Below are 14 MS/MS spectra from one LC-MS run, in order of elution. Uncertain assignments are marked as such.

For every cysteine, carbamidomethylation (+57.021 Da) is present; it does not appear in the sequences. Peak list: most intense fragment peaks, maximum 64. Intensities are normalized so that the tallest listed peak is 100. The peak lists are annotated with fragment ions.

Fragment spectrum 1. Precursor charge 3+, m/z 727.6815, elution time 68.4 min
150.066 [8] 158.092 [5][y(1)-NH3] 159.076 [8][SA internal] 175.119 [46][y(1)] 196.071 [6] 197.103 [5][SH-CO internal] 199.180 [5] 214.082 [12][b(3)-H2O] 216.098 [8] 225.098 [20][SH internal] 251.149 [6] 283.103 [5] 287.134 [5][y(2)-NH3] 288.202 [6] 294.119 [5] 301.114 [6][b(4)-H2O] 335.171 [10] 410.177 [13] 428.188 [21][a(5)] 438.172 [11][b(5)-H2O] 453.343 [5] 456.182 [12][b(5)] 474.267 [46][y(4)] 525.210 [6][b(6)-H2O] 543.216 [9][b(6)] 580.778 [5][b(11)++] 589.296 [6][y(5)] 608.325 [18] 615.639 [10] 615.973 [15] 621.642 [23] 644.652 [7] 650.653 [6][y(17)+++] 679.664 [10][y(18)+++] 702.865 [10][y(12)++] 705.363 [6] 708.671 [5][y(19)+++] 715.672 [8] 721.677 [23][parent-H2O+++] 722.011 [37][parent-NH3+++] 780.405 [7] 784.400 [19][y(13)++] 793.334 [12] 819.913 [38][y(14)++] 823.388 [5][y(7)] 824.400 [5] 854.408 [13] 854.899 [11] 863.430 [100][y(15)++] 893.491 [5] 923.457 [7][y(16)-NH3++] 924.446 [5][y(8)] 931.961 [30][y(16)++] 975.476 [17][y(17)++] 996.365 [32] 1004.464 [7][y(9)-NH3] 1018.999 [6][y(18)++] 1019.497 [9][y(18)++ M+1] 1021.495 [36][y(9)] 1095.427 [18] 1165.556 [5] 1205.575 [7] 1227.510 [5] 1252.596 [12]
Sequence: GSSSHSAYNLRPTFSDVAER
How sure: near certain
Modifications: none
Explained intensity: 67%
Bond coverage: 14 of 19
Residues whose order the peaks leave open: N9-R11, F14-S15, V17-E19

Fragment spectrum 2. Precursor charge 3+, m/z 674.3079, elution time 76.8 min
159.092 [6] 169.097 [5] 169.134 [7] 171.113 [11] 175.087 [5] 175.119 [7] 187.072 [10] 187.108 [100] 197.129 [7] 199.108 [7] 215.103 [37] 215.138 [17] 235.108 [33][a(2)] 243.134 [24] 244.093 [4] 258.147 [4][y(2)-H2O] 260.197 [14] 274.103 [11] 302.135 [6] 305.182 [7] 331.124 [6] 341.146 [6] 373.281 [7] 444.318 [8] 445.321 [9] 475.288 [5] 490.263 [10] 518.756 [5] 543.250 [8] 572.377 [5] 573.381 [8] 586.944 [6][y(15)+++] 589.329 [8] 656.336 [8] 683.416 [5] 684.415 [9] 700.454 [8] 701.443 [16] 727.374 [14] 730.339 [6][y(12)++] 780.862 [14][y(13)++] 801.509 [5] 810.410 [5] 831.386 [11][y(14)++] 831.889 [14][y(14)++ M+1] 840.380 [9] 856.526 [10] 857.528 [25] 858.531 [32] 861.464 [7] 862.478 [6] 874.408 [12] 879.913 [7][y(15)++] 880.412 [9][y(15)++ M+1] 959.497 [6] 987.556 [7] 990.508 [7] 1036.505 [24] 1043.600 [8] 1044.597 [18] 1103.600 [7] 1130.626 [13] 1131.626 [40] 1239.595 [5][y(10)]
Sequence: DFPTTGYTEVRYDEAEK
How sure: very likely
Modifications: none
Explained intensity: 14%
Bond coverage: 5 of 16
Residues whose order the peaks leave open: D1-F2, G6-Y7, T8-K17
Probably mixed in: RGEAELAM[Oxidation]LPVENTTYGR, 3+, precursor 675.00. Ions: y(1) 175.119, b(5) 543.250, b(6) 656.336, b(7) 727.374, y(7) 840.380, b(8) 874.408, y(9) 1036.505

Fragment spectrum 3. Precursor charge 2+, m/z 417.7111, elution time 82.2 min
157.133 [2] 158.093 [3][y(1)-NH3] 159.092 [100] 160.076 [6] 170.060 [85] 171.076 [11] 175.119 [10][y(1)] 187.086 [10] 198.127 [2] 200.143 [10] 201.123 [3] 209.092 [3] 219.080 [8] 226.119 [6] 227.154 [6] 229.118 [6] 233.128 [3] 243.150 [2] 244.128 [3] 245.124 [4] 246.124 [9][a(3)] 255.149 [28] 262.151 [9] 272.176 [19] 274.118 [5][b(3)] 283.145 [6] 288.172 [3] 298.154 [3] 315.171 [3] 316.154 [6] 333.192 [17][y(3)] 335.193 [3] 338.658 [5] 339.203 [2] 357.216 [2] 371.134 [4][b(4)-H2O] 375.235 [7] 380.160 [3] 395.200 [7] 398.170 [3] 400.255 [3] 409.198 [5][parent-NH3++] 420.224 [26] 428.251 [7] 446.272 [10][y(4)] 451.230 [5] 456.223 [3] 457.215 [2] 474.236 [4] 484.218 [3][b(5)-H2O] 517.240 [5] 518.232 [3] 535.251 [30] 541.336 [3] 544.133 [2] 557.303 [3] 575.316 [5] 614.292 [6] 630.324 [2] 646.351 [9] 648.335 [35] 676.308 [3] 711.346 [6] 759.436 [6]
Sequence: MAADISAR
How sure: very likely
Modifications: none
Explained intensity: 11%
Bond coverage: 4 of 7
Residues whose order the peaks leave open: M1-A3, S6-A7
Probably mixed in: DMDKLAEALSR, 3+, precursor 416.88. Ions: y(2) 262.151, y(3) 375.235, y(5) 575.316, y(6) 646.351, y(7) 759.436

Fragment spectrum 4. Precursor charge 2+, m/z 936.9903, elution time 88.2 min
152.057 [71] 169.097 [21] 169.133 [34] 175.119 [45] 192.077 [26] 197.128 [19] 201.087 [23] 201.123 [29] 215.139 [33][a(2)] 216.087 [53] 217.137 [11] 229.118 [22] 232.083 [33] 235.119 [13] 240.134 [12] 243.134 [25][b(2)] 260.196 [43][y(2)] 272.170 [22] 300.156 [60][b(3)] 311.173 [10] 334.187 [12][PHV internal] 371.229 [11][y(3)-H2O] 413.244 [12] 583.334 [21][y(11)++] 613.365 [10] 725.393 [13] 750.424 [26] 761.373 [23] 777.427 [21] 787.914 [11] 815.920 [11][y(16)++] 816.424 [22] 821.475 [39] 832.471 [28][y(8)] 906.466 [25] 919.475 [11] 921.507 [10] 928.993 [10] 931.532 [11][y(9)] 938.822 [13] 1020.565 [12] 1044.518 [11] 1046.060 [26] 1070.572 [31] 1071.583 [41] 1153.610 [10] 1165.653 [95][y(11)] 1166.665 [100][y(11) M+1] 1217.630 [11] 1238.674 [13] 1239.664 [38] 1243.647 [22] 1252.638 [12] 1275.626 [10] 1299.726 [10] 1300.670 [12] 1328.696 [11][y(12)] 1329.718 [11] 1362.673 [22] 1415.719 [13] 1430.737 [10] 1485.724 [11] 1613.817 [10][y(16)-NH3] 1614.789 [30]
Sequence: LEGASSYPHVTSALAELK
How sure: very likely
Modifications: none
Explained intensity: 31%
Bond coverage: 7 of 17
Residues whose order the peaks leave open: L1-E2, A4-S6, P8-H9, T11-E16, L17-K18

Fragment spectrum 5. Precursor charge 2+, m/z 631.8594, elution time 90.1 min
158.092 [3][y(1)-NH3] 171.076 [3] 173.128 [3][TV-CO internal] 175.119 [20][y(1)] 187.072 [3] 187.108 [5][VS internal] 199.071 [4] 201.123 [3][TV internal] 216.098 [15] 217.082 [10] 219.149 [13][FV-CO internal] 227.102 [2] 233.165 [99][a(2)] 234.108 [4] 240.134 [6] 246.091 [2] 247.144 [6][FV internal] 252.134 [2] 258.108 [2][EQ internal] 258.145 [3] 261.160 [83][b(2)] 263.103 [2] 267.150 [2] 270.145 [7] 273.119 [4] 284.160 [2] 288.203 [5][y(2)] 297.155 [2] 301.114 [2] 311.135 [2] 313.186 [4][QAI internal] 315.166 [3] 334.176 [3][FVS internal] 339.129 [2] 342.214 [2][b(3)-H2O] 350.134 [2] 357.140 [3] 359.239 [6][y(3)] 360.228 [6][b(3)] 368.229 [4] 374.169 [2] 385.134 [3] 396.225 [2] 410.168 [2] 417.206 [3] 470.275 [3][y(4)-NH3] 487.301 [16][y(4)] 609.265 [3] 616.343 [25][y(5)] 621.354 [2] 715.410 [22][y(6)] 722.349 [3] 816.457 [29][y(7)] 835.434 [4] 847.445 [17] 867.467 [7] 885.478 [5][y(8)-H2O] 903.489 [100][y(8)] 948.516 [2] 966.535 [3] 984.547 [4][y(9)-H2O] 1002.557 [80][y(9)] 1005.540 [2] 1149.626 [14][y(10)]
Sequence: IFVSTVEQAIR
How sure: near certain
Modifications: none
Explained intensity: 79%
Bond coverage: 10 of 10
Residues whose order the peaks leave open: none

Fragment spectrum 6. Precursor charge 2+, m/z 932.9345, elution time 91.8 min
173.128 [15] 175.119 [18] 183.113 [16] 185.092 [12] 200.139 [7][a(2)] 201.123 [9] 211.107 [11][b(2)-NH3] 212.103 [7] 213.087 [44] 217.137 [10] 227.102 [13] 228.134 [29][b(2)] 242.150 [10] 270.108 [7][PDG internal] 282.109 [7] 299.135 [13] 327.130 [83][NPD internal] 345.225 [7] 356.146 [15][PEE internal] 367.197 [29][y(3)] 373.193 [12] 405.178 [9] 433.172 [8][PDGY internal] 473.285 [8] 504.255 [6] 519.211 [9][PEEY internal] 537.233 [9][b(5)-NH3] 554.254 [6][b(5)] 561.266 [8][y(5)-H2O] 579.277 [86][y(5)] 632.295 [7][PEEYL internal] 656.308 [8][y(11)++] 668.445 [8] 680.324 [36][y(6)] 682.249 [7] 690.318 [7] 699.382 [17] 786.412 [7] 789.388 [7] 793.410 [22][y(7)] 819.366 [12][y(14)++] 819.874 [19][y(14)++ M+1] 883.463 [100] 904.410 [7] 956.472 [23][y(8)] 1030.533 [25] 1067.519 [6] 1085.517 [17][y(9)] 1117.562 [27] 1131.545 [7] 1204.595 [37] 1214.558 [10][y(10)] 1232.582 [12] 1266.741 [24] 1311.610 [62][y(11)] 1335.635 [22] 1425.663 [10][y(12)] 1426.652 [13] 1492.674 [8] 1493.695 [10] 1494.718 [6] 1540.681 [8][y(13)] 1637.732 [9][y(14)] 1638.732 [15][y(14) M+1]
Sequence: LNPDNPEEYLTPDGYK
How sure: near certain
Modifications: none
Explained intensity: 50%
Bond coverage: 11 of 15
Residues whose order the peaks leave open: L1-N2, P12-D13, G14-K16

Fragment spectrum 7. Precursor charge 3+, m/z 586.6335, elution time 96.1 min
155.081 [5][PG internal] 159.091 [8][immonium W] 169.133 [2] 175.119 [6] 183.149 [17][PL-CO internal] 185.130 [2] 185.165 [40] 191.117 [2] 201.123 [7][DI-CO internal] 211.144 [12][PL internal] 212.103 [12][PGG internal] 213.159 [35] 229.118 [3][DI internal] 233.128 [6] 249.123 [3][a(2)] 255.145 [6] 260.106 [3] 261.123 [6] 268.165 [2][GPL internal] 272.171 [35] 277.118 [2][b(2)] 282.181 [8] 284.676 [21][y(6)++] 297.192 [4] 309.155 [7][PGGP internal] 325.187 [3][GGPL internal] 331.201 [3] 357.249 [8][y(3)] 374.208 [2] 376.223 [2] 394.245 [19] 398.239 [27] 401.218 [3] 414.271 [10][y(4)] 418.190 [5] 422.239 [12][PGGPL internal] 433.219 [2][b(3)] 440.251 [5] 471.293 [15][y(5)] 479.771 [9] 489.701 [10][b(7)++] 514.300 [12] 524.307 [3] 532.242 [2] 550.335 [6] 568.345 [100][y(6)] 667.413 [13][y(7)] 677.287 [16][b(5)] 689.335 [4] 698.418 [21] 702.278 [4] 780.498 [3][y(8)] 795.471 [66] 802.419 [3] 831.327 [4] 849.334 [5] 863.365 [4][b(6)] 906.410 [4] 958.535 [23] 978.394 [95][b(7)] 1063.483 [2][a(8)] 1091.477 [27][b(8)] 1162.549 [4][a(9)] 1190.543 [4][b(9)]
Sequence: FEREDWDIVPGGPLK
How sure: near certain
Modifications: none
Explained intensity: 52%
Bond coverage: 10 of 14
Residues whose order the peaks leave open: F1-E2, E4-D5, P13-K15
Probably mixed in: LVYPLALEPR, 2+, precursor 585.85. Ions: y(1) 175.119, b(2) 213.159, y(2) 272.171, b(3) 376.223, y(4) 514.300, y(6) 698.418, y(7) 795.471, y(8) 958.535

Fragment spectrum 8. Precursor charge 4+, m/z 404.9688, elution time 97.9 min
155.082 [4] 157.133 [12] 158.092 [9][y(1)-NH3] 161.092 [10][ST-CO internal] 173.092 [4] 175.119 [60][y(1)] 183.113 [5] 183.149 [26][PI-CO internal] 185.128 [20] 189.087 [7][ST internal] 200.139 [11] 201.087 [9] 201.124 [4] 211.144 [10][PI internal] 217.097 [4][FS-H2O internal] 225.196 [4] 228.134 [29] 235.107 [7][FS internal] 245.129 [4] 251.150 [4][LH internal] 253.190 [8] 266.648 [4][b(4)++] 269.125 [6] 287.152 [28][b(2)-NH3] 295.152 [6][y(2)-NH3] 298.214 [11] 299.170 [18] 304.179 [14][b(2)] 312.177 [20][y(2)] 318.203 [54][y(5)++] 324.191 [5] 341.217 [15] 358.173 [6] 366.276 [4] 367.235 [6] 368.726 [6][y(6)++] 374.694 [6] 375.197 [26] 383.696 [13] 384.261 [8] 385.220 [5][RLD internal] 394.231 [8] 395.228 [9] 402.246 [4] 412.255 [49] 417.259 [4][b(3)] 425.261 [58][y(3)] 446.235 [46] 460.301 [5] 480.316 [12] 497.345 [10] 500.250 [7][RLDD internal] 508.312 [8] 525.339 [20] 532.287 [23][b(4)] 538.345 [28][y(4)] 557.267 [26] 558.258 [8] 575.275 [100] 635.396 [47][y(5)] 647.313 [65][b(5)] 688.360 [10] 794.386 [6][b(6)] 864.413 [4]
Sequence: FRLDDFSTPILHR
How sure: near certain
Modifications: none
Explained intensity: 48%
Bond coverage: 11 of 12
Residues whose order the peaks leave open: F1-R2
Probably mixed in: LALNIIEAAER, 3+, precursor 404.90. Ions: b(2) 185.128, b(3) 298.214, y(3) 375.197, b(4) 412.255, y(4) 446.235, b(5) 525.339, y(5) 575.275, y(6) 688.360

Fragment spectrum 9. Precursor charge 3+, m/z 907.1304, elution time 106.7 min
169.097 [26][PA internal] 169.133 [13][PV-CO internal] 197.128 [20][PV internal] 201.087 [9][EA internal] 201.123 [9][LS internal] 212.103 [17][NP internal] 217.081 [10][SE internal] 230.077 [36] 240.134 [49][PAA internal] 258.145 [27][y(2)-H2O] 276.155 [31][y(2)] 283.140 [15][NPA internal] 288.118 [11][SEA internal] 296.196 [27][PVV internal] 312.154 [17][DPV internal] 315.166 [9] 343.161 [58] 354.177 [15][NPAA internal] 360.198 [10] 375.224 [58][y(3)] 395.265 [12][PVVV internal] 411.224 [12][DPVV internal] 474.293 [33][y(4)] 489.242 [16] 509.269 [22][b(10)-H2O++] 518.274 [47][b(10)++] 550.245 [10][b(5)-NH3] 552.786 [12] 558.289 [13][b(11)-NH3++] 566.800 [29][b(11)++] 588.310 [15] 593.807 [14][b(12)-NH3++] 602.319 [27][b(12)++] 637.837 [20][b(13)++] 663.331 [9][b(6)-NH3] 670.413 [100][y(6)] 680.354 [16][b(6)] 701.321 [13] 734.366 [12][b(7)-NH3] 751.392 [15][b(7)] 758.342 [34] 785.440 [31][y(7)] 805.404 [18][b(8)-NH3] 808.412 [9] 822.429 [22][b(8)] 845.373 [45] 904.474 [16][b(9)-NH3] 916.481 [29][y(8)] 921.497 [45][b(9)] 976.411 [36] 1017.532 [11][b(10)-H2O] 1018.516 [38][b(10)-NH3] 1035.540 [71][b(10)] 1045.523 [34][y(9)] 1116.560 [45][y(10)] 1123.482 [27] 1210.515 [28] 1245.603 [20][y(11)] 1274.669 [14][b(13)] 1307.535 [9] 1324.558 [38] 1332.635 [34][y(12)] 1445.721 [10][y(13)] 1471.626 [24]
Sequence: QVAMHIAAVNPAALSEAEMDPVVVEK
How sure: near certain
Modifications: none
Explained intensity: 74%
Bond coverage: 18 of 25
Residues whose order the peaks leave open: Q1-I6, P21-V22, E25-K26

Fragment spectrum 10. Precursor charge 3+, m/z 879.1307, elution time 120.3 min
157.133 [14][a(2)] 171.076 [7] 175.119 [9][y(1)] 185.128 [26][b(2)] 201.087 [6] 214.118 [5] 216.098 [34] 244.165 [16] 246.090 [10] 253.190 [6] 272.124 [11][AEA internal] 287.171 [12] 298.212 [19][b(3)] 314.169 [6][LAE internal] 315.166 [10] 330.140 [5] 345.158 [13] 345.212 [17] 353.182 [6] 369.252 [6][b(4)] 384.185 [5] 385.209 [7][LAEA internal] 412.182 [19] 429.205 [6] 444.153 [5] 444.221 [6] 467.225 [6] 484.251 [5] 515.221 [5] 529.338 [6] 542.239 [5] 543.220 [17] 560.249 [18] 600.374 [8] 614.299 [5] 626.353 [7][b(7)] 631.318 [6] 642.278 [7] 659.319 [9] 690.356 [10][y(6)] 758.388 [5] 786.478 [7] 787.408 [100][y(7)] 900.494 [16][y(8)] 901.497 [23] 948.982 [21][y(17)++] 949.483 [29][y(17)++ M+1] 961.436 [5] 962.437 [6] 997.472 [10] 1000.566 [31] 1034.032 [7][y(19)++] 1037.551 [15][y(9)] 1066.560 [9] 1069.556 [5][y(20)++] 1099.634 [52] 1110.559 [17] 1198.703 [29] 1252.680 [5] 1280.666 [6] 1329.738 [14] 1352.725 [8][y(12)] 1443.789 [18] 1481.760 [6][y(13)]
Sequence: ALLAEAGLPNGFETTLHLPPPSYAR
How sure: near certain
Modifications: none
Explained intensity: 38%
Bond coverage: 14 of 24
Residues whose order the peaks leave open: A1-L2, P9-F12, T14-L16, P20-A24

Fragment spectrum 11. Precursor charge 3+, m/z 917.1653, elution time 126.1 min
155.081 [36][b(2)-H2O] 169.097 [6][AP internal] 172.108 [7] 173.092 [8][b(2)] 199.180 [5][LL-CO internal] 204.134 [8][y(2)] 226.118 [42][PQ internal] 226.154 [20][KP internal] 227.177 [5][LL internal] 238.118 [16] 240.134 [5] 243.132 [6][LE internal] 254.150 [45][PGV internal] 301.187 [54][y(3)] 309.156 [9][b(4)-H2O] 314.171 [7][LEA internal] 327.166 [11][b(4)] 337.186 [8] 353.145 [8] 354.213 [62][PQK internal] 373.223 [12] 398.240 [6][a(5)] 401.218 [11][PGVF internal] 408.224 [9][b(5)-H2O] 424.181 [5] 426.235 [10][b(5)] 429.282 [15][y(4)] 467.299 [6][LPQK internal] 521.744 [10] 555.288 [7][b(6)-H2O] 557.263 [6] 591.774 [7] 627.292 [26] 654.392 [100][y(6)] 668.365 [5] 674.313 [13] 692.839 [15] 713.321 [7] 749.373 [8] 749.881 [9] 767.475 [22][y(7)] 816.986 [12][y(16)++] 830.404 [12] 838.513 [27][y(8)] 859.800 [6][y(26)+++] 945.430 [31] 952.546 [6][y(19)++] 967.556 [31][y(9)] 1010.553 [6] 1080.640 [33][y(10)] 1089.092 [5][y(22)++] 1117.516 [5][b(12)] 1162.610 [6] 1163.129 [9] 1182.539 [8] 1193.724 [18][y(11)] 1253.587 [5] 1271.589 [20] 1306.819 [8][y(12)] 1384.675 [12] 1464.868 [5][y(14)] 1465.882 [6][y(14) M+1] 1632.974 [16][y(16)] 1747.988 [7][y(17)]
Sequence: TAPGVFSADGVDPASALLLEALPQKPGK
How sure: near certain
Modifications: none
Explained intensity: 72%
Bond coverage: 18 of 27
Residues whose order the peaks leave open: T1-A2, P3-G4, S7-D9, G10-V11, P13-A14, S15-A16, P23-Q24, G27-K28

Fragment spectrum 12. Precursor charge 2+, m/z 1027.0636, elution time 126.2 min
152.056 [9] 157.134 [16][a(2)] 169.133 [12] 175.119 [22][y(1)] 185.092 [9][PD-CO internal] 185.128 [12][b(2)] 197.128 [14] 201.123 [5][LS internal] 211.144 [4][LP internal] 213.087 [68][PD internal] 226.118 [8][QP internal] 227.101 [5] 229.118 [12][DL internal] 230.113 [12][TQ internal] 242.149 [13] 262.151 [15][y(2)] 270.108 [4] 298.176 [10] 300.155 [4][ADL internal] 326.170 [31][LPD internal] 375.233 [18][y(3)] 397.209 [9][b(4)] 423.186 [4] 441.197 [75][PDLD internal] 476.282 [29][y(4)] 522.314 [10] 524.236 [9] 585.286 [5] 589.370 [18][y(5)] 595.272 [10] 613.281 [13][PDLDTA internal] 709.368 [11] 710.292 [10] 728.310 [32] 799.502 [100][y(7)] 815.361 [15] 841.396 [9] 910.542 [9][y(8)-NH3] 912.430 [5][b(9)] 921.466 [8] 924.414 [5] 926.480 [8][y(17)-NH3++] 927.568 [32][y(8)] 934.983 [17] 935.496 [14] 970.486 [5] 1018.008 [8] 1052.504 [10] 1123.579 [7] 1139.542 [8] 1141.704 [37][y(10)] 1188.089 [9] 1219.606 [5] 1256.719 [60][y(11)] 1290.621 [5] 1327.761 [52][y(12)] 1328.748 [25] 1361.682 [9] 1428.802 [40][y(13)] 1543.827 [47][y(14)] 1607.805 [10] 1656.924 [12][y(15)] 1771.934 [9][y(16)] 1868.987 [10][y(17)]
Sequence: ALPDLDTADLTQPILTLSR
How sure: near certain
Modifications: none
Explained intensity: 71%
Bond coverage: 15 of 18
Residues whose order the peaks leave open: A1-L2, L10-T11, P13-I14

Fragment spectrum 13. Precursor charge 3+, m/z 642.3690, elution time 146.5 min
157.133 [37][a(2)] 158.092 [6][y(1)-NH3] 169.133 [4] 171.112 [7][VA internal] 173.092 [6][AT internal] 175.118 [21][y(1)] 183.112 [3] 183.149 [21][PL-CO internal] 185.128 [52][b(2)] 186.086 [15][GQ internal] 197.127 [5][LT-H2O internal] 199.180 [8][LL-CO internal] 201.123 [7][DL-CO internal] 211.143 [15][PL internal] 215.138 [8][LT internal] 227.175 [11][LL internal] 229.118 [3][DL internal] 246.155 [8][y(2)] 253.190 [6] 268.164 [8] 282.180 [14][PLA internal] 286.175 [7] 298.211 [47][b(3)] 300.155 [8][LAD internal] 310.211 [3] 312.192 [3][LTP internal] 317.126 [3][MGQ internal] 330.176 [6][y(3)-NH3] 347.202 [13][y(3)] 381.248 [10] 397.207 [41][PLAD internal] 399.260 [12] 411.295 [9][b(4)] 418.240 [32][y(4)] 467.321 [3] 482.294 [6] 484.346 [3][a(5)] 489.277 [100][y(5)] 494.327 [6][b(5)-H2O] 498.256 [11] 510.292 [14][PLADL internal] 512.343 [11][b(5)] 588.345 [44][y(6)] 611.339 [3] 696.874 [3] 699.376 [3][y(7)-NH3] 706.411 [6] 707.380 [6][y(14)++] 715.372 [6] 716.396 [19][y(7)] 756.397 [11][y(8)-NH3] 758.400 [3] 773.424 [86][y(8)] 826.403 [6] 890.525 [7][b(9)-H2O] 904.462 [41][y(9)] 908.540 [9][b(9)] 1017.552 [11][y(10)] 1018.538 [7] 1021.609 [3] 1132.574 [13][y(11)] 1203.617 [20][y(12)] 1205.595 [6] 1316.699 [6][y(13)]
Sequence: ALLLTPLADLMGQVAATAR
How sure: near certain
Modifications: none
Explained intensity: 87%
Bond coverage: 17 of 18
Residues whose order the peaks leave open: A1-L2

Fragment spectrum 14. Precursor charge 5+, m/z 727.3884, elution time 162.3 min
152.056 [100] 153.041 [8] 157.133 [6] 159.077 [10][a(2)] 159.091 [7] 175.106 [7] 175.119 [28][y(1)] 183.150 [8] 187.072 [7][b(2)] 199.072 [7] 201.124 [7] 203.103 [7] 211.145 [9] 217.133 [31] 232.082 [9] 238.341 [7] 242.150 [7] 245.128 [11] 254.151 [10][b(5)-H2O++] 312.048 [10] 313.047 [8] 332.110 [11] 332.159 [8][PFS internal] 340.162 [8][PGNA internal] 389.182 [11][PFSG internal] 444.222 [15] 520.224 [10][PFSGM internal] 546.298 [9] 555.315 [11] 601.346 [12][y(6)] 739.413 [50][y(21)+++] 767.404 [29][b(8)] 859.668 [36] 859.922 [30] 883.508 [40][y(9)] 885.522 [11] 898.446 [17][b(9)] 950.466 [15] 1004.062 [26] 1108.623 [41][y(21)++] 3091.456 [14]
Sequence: ADIKPGNAMPFSGMPIGTIVHNIEMKPGKGGQIAR
How sure: toss-up

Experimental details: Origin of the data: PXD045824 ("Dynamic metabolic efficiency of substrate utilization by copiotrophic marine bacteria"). The study covers Alteromonas macleodii and Ruegeria pomeroyi DSS-3. Experimental condition: strain: DSS-3; material: cells; medium: glucose + acetate. Digestion: trypsin. MS instrument: Orbitrap Fusion.